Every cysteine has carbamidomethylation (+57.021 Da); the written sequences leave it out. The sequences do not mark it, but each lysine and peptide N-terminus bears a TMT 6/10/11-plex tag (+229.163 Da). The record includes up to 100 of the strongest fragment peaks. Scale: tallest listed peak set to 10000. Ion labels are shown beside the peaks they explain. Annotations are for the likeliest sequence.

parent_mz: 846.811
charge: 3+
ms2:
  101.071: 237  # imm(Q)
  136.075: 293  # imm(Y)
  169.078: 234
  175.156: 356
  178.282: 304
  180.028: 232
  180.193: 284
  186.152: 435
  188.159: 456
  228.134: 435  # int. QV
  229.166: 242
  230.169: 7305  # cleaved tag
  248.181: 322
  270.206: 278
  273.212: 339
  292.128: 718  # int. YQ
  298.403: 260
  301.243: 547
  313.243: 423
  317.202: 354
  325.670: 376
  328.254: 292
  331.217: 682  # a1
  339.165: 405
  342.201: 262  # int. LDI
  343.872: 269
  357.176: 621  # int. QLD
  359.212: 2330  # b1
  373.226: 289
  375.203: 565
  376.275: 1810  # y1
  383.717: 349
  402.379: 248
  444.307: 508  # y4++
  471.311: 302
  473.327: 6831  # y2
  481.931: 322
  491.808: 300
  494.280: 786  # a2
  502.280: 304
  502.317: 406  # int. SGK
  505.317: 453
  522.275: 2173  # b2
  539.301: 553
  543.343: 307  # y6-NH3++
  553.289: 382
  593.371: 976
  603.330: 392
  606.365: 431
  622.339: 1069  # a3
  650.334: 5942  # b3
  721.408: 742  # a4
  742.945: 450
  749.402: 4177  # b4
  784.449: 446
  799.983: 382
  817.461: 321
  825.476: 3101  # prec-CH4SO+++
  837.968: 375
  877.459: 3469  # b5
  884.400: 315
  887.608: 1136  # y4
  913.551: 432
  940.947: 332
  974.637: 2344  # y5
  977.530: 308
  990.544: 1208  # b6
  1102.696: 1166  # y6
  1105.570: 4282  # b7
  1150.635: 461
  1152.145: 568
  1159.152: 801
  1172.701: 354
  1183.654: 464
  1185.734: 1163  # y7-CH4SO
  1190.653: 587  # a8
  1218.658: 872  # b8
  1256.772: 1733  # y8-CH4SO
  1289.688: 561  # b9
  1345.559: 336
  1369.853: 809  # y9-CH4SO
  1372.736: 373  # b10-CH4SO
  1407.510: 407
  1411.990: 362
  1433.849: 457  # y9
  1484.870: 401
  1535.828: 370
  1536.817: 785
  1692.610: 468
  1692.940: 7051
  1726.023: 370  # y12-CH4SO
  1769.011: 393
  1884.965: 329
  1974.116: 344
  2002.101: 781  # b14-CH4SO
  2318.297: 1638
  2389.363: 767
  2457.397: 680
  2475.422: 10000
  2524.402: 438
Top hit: EYQVQLDIAM[+15.9949]QSGKPK
Certainty: 0.99
Not ruled out: -
PTMs: oxidation on M10 | Chemical formula: C104[13C]12H191N24[15N]3O33S | Calculated monoisotopic mass: 2537.4132 Da | Explained intensity: 59% | Bonds covered: 14 of 15 | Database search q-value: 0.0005 | Neutral mass: 2537.411 Da

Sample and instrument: Cleavage enzyme: trypsin. Acquired on Orbitrap Fusion Lumos.